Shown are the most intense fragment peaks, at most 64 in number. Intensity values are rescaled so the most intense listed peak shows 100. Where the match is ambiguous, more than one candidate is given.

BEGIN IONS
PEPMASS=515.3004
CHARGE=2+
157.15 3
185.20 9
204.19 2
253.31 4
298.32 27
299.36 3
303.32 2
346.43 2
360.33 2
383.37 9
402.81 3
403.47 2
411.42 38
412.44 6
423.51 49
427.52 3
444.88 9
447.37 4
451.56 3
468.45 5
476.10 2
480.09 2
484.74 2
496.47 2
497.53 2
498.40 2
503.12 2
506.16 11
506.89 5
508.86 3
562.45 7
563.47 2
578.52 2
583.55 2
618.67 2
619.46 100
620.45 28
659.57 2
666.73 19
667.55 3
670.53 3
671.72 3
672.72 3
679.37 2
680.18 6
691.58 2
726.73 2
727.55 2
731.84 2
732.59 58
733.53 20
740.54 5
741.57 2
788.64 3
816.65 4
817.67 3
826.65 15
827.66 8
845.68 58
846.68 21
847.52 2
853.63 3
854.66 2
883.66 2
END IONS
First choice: AIILGDSGVGK (prob. 0.99)
Cleavages seen: 9 of 10 | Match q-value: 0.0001 | Neutral mass: 1028.586 Da
Peak identities: 185.20: b2, 298.32: b3, 303.32: y3, 360.33: y4, 383.37: a4, 411.42: b4, 412.44: b4 13C, 423.51: y9++, 447.37: y5, 468.45: b5, 506.16: precursor-H2O++, 562.45: y6, 563.47: y6 13C, 583.55: b6, 619.46: y7, 620.45: y7 13C, 670.53: b7, 727.55: b8, 732.59: y8, 733.53: y8 13C, 826.65: b9, 845.68: y9, 846.68: y9 13C, 883.66: b10

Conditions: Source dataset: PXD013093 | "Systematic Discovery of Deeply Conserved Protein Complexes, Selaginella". The sample was obtained from Selaginella moellendorffii. The protein sample was treated with trypsin for digestion. These spectra were measured on Orbitrap Fusion Lumos. The fragment scans are low resolution (about ±0.5 m/z).